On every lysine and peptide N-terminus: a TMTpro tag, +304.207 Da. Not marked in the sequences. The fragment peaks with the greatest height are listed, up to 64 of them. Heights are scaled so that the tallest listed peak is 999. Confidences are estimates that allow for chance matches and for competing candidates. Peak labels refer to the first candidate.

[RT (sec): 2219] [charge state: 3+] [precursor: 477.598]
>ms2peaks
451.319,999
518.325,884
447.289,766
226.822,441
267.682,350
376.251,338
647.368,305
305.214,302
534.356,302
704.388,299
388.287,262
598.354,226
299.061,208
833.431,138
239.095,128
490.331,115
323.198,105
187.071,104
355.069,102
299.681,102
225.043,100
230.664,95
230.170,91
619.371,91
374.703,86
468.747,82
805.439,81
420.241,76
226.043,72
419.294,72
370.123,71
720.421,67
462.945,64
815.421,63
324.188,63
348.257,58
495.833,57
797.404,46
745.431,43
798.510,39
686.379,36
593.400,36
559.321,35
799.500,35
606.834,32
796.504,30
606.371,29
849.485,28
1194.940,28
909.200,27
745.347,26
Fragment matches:
187.071	int(EG)
267.682	y2-CH4SO++
299.681	y2++
305.214	cleaved tag
348.257	a1+
376.251	b1+
419.294	a2+
447.289	b2+
451.319	y1+
490.331	a3+
518.325	b3+
534.356	y2-CH4SO+
598.354	y2+
619.371	a4+
647.368	b4+
686.379	b5-H2O+
704.388	b5+
720.421	y4-CH4SO+
805.439	a6+
815.421	b6-H2O+
833.431	b6+
Top hit: AAAEGEM[Oxidation]K - high
PTMs: oxidation on M7; Elemental formula: C48[13C]14H105N11[15N]4O20S; Bonds covered: 7 of 7; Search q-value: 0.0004; Residues the ladder does not order: none

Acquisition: Proteolysis: trypsin. Note that the instrument was Orbitrap Fusion Lumos.